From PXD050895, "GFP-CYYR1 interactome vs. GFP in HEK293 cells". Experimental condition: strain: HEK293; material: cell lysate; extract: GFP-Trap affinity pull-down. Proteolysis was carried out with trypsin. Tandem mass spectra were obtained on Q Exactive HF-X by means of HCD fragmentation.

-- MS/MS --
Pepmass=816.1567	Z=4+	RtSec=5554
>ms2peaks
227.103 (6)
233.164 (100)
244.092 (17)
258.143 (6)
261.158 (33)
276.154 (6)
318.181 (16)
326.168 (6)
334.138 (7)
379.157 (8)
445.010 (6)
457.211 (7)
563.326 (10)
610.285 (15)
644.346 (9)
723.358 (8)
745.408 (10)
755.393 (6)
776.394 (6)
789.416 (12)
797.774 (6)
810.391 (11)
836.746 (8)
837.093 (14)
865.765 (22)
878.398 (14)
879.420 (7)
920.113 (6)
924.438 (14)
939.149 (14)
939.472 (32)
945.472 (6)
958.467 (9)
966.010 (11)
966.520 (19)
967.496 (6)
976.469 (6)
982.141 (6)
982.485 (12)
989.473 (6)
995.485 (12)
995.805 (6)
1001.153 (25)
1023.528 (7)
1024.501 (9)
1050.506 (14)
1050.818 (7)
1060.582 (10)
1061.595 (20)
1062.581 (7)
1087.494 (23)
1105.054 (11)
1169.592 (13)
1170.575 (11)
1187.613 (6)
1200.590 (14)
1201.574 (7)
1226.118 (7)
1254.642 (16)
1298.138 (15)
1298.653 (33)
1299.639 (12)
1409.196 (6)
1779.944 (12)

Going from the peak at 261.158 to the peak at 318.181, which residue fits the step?
A gap of 57.023 fits glycine (G), residue mass 57.021.

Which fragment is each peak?
| m/z | ion |
|---|---|
| 276.15 | y(2) |
| 610.29 | y(5) |
| 723.36 | y(6) |
| 810.39 | y(7) |
| 1087.49 | y(9) |
| 1200.59 | y(10) |
| 966.01 | y(16)²⁺ |
| 644.35 | y(16)³⁺ |
| 1023.53 | y(17)²⁺ |
| 1105.05 | y(18)²⁺ |
| 1226.12 | y(20)²⁺ |
| 1254.64 | y(21)²⁺ |
| 836.75 | y(21)³⁺ |
| 1298.14 | y(22)²⁺ |
| 865.77 | y(22)³⁺ |
| 920.11 | y(23)³⁺ |
| 939.15 | y(24)³⁺ |
| 982.14 | y(25)³⁺ |
| 1001.15 | y(26)³⁺ |
| 261.16 | b(2) |
| 318.18 | b(3) |
| 924.44 | b(9) |
| 1169.59 | b(20)²⁺ |
| 258.14 | y(2)-H2O |
| 958.47 | b(17)-H2O²⁺ |
| 233.16 | a(2) |
| 244.09 | int(GEG) |
| 334.14 | int(FGE) |
| 966.52 | y(16)²⁺ isotope |

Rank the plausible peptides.
LFGEGYSGLEYDYRGLIKLYNSIGNYEK (high)